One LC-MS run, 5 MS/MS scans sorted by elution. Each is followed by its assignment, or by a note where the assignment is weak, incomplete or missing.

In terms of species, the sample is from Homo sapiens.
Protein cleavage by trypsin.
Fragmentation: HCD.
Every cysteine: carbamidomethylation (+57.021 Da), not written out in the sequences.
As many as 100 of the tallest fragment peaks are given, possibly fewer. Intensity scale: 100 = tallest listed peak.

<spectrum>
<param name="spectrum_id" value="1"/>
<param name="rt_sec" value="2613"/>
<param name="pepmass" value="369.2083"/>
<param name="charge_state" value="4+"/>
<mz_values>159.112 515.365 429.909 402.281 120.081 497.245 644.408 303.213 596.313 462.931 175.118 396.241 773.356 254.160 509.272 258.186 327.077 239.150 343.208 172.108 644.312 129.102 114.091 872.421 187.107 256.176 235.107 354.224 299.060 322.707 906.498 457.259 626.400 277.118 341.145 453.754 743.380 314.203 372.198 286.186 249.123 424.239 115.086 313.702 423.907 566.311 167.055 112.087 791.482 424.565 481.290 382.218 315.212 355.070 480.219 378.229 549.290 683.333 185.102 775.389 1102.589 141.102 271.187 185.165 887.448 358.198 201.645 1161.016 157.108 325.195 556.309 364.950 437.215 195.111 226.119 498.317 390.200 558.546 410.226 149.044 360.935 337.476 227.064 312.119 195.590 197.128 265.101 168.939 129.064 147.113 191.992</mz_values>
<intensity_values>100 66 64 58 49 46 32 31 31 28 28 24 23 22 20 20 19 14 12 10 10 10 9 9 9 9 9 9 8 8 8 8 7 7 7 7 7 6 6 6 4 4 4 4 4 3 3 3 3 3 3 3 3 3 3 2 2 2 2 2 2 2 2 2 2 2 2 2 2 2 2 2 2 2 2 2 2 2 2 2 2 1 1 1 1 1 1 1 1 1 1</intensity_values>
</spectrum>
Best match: SVRPQN(deam)FELVKR
Confidence: 0.99
Intensity explained: 74%
Identified fragments:
| m/z | ion |
|---|---|
| 112.087 | imm R-NH3 |
| 120.081 | imm F |
| 157.108 | y1-H2O |
| 159.112 | a2 |
| 172.108 | b3²⁺ |
| 175.118 | y1 |
| 187.107 | b2 |
| 201.645 | y3²⁺ |
| 226.119 | internal PQ |
| 249.123 | internal FE-CO |
| 254.160 | internal RP |
| 256.176 | internal VR |
| 258.186 | y4²⁺ |
| 277.118 | internal FE |
| 286.186 | y2-NH3 |
| 303.213 | y2 |
| 313.702 | y5-H2O²⁺ |
| 315.212 | a3 |
| 322.707 | y5²⁺ |
| 325.195 | b3-H2O |
| 341.145 | internal PQN(deam) |
| 343.208 | b3 |
| 364.950 | precursor-NH3⁴⁺ |
| 382.218 | internal RPQ |
| 390.200 | internal FEL |
| 396.241 | y6²⁺ |
| 402.281 | y3 |
| 429.909 | y10³⁺ |
| 453.754 | y7²⁺ |
| 462.931 | y11³⁺ |
| 481.290 | internal VRPQ |
| 497.245 | internal RPQN(deam) |
| 509.272 | y8-NH3²⁺ |
| 515.365 | y4 |
| 566.311 | y9²⁺ |
| 626.400 | y5-H2O |
| 644.408 | y5 |
| 791.482 | y6 |
| 906.498 | y7 |

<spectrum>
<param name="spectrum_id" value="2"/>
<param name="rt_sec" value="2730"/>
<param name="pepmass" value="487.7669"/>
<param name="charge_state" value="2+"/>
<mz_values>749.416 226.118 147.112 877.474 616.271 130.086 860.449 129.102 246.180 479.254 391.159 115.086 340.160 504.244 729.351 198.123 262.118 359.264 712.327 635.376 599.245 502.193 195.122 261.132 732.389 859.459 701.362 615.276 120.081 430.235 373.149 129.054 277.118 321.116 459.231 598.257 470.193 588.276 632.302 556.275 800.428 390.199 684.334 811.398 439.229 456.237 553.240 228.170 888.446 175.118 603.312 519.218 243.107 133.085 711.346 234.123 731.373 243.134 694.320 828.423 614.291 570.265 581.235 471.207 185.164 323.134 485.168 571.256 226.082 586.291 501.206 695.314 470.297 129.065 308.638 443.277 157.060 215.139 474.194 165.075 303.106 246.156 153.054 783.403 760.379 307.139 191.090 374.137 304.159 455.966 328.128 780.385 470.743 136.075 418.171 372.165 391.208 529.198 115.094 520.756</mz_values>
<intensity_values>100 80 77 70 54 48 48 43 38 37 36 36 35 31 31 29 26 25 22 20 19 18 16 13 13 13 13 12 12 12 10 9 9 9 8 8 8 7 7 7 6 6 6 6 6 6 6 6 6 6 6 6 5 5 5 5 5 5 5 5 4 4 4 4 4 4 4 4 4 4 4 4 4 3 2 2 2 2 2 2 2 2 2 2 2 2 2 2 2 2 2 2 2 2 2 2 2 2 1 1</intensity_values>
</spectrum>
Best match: PQNFELVK
Confidence: 0.99
Intensity explained: 78%
Identified fragments:
| m/z | ion |
|---|---|
| 120.081 | imm F |
| 129.102 | y1-H2O |
| 130.086 | y1-NH3 |
| 147.112 | y1 |
| 198.123 | a2 |
| 215.139 | internal EL-CO |
| 226.118 | b2 |
| 228.170 | y2-H2O |
| 234.123 | internal NF-CO |
| 243.107 | internal QN |
| 243.134 | internal EL |
| 246.180 | y2 |
| 262.118 | internal NF |
| 277.118 | internal FE |
| 323.134 | b3-NH3 |
| 340.160 | b3 |
| 359.264 | y3 |
| 373.149 | internal NFE-H2O |
| 390.199 | internal FEL |
| 391.159 | internal NFE |
| 430.235 | y7-H2O²⁺ |
| 470.297 | y4-H2O |
| 479.254 | precursor-NH3²⁺ |
| 504.244 | internal NFEL |
| 519.218 | internal QNFE |
| 588.276 | a5 |
| 598.257 | b5-H2O |
| 599.245 | b5-NH3 |
| 616.271 | b5 |
| 635.376 | y5 |
| 701.362 | a6 |
| 711.346 | b6-H2O |
| 712.327 | b6-NH3 |
| 729.351 | b6 |
| 732.389 | y6-NH3 |
| 749.416 | y6 |
| 800.428 | a7 |
| 811.398 | b7-NH3 |
| 828.423 | b7 |
| 859.459 | y7-H2O |
| 860.449 | y7-NH3 |
| 877.474 | y7 |

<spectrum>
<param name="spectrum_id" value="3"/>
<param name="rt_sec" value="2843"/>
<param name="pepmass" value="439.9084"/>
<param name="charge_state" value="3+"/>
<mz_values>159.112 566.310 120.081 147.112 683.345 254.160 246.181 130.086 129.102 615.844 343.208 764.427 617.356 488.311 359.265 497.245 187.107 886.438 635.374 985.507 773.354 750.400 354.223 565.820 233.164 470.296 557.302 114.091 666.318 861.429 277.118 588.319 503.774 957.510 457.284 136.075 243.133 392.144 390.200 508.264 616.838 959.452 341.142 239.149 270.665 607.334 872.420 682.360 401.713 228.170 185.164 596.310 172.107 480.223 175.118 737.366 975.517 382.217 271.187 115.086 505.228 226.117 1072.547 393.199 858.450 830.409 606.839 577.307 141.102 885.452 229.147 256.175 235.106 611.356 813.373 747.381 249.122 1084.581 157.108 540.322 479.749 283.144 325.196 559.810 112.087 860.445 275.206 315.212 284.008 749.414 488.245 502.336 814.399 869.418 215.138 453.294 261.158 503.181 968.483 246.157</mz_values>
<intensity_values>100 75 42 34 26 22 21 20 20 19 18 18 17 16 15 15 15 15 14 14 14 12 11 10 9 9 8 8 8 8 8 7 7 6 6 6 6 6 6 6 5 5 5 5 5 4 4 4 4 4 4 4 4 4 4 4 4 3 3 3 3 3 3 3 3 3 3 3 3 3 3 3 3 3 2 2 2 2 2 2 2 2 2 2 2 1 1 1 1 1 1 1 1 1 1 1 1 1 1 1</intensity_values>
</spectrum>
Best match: SVRPQN(deam)FELVK
Confidence: 0.85
Next best: SVRPQ(deam)NFELVK, probability 0.10; SVRPENFELVK, probability 0.05
Intensity explained: 70%
Identified fragments under the best match:
| m/z | ion |
|---|---|
| 112.087 | imm R-NH3 |
| 120.081 | imm F |
| 129.102 | y1-H2O |
| 130.086 | y1-NH3 |
| 147.112 | y1 |
| 159.112 | a2 |
| 172.107 | b3²⁺ |
| 187.107 | b2 |
| 215.138 | internal EL-CO |
| 226.117 | internal PQ |
| 228.170 | y2-H2O |
| 243.133 | internal EL |
| 246.181 | y2 |
| 249.122 | internal FE-CO |
| 254.160 | internal RP |
| 256.175 | internal VR |
| 277.118 | internal FE |
| 315.212 | a3 |
| 325.196 | b3-H2O |
| 341.142 | internal PQN(deam) |
| 343.208 | b3 |
| 359.265 | y3 |
| 382.217 | internal RPQ |
| 390.200 | internal FEL |
| 392.144 | internal N(deam)FE |
| 470.296 | y4-H2O |
| 479.749 | y8-NH3²⁺ |
| 488.311 | y4 |
| 497.245 | internal RPQN(deam) |
| 505.228 | internal N(deam)FEL |
| 557.302 | y9-H2O²⁺ |
| 566.310 | y9²⁺ |
| 577.307 | b10-H2O²⁺ |
| 606.839 | y10-H2O²⁺ |
| 607.334 | y10-NH3²⁺ |
| 615.844 | y10²⁺ |
| 635.374 | y5 |
| 666.318 | b6-NH3 |
| 683.345 | b6 |
| 750.400 | y6 |
| 830.409 | b7 |
| 860.445 | y7-H2O |
| 861.429 | y7-NH3 |
| 959.452 | b8 |
| 975.517 | y8 |
| 1072.547 | b9 |

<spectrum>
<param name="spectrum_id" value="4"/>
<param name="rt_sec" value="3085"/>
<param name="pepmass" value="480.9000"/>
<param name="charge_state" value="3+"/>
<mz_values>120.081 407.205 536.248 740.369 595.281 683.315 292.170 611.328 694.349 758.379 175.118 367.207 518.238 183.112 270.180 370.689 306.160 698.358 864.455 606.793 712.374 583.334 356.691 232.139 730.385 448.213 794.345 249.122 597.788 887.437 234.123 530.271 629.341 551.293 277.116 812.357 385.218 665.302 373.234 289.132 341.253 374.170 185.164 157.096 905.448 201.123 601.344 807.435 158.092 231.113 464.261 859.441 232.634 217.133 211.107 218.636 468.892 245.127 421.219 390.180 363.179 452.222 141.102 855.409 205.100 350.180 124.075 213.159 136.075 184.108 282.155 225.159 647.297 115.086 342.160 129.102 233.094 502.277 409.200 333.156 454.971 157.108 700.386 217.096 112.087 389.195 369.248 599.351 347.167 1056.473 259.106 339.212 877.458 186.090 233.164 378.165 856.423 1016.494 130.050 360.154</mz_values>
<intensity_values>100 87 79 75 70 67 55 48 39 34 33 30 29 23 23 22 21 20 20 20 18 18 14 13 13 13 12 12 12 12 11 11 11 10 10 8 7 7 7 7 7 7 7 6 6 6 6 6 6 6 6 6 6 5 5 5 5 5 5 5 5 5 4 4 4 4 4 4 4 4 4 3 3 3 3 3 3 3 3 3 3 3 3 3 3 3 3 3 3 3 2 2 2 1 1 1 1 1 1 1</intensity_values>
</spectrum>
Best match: (ac)-SVRPFEFETMR
Confidence: 0.99
Intensity explained: 64%
Identified fragments:
| m/z | ion |
|---|---|
| 112.087 | imm R-NH3 |
| 120.081 | imm F |
| 130.050 | b1 |
| 157.108 | y1-H2O |
| 158.092 | y1-NH3 |
| 175.118 | y1 |
| 184.108 | b3-H2O²⁺ |
| 201.123 | a2 |
| 205.100 | internal TM-CO |
| 211.107 | b2-H2O |
| 217.133 | internal PF-CO |
| 232.634 | b4-H2O²⁺ |
| 233.094 | internal TM |
| 245.127 | internal PF |
| 249.122 | internal FE-CO |
| 259.106 | internal FE-H2O |
| 277.116 | internal FE |
| 289.132 | y2-NH3 |
| 306.160 | y2 |
| 333.156 | y5-H2O²⁺ |
| 342.160 | y5²⁺ |
| 360.154 | internal FET-H2O |
| 367.207 | b3-H2O |
| 370.689 | b6-H2O²⁺ |
| 374.170 | internal PFE |
| 378.165 | internal FET |
| 385.218 | b3 |
| 389.195 | y3-H2O |
| 390.180 | y3-NH3 |
| 407.205 | y3 |
| 464.261 | b4-H2O |
| 518.238 | y4-H2O |
| 530.271 | internal RPFE |
| 536.248 | y4 |
| 597.788 | y9-H2O²⁺ |
| 601.344 | a5 |
| 606.793 | y9²⁺ |
| 611.328 | b5-H2O |
| 629.341 | b5 |
| 665.302 | y5-H2O |
| 683.315 | y5 |
| 730.385 | a6 |
| 740.369 | b6-H2O |
| 758.379 | b6 |
| 794.345 | y6-H2O |
| 812.357 | y6 |
| 877.458 | a7 |
| 887.437 | b7-H2O |
| 905.448 | b7 |
| 1056.473 | y8 |

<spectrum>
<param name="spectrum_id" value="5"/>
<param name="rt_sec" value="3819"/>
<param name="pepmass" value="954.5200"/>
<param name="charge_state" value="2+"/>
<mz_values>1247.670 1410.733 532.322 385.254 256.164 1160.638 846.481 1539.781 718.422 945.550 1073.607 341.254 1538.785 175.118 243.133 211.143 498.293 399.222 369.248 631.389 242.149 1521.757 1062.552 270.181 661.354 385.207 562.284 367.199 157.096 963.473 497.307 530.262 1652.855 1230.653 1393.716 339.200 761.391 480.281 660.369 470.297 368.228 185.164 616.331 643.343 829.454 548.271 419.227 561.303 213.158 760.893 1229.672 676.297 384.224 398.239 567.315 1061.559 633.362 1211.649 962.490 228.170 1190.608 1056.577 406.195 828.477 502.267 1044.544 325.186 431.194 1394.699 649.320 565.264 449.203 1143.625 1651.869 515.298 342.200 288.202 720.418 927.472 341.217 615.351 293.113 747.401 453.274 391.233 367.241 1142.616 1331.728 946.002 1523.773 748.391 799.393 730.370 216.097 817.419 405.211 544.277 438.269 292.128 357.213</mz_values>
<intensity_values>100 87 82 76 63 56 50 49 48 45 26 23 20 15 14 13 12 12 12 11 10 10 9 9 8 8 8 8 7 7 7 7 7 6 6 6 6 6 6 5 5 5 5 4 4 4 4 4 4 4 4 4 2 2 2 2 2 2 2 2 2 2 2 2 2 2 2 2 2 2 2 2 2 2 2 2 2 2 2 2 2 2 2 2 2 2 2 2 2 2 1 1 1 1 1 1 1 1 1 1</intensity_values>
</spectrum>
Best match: VGVIQYSSQVQSVFPLR at M+1
Confidence: 0.65
Next best: VGVIQ(deam)YSSQVQSVFPLR, probability 0.25
Deamidation and a 13C precursor both add about 1 Da.
Identified fragments under the best match:
| m/z | ion |
|---|---|
| 157.096 | b2 |
| 175.118 | y1 |
| 185.164 | internal VI-CO |
| 211.143 | internal PL |
| 213.158 | internal VI |
| 216.097 | internal SQ |
| 228.170 | a3 |
| 242.149 | internal IQ |
| 256.164 | b3 |
| 270.181 | internal GVI |
| 288.202 | y2 |
| 292.128 | internal QY |
| 341.217 | internal VIQ |
| 341.254 | a4 |
| 367.241 | y3-H2O |
| 368.228 | y3-NH3 |
| 369.248 | b4 |
| 385.254 | y3 |
| 398.239 | internal GVIQ |
| 405.211 | internal IQY |
| 480.281 | b5-NH3 |
| 497.307 | b5 |
| 515.298 | y4-NH3 |
| 532.322 | y4 |
| 631.389 | y5 |
| 643.343 | b6-NH3 |
| 660.369 | b6 |
| 718.422 | y6 |
| 730.370 | b7-NH3 |
| 747.401 | b7 |
| 760.893 | y13-H2O²⁺ |
| 761.391 | y13-NH3²⁺ |
| 828.477 | y7-H2O |
| 829.454 | y7-NH3 |
| 846.481 | y7 |
| 945.550 | y8 |
| 962.490 | b9 |
| 1056.577 | y9-NH3 |
| 1061.559 | b10 |
| 1073.607 | y9 |
| 1160.638 | y10 |
| 1230.653 | y11-NH3 |
| 1247.670 | y11 |
| 1393.716 | y12-NH3 |
| 1410.733 | y12 |
| 1521.757 | y13-NH3 |
| 1538.785 | y13 |
| 1539.781 | y13 isotope |
| 1651.869 | y14 |